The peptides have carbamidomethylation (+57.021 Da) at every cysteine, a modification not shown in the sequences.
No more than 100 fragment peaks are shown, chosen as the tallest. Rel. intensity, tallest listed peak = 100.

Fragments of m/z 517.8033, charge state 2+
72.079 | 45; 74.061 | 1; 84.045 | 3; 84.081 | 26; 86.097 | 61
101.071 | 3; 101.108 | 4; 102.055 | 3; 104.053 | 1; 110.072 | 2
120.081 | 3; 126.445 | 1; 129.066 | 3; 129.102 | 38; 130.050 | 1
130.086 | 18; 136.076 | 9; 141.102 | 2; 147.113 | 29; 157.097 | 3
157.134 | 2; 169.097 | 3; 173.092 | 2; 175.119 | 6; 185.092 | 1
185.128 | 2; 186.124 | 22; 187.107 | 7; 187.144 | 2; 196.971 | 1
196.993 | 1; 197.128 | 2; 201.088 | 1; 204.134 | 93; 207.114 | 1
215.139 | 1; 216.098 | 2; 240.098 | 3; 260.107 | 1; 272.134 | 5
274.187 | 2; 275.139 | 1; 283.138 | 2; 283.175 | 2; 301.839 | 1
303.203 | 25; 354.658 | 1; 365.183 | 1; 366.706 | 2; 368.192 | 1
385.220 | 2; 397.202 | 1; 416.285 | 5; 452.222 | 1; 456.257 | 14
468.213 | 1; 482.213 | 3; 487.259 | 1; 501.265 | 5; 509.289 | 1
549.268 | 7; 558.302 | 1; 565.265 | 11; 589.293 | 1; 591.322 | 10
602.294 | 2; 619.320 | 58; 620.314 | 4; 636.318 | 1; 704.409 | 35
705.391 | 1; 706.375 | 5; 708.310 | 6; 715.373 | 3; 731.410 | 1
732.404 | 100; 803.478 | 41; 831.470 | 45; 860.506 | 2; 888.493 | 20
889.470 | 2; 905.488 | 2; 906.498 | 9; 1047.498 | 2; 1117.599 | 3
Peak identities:
imm(V)	72.079
imm(K-NH3)	84.081
imm(L/I)	86.097
imm(K)	101.108
y1-H2O	129.102
y1-NH3	130.086
imm(Y)	136.076
y1	147.113
internal-VG	157.097
internal-LA-CO	157.134
internal-LA	185.128
y2-H2O	186.124
y2-NH3	187.107
y2	204.134
b2	272.134
y3	303.203
b6++	366.706
b3-NH3	368.192
b3	385.220
y4	416.285
b4	456.257
prec-NH3++	509.289
a5	591.322
b5-NH3	602.294
b5	619.320
a6	704.409
b6-NH3	715.373
b6	732.404
a7	803.478
b7	831.470
b8	888.493
ID: RDLAYLVGK
Confidence: very strong, 99%
Modifications: none; Theoretical neutral mass: 1033.5920 Da; Precursor error: +0.0 ppm; Explained intensity: 84%; Backbone bonds with an ion: 7 of 8; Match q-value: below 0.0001; Source protein: Carbohydrate kinase PfkB domain-containing protein (SMACR_00402, A0A8S8ZP86); Position in protein: 128-136

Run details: Organism: Sordaria macrospora. Conditions of this sample: strain: R19027 (wild type); genotype: wild type; genome: PRJNA391581; material: mycelium; time: 7 days; medium: BMM liquid medium; method: trypsin digestion, pH 8. The enzyme used for digestion was trypsin.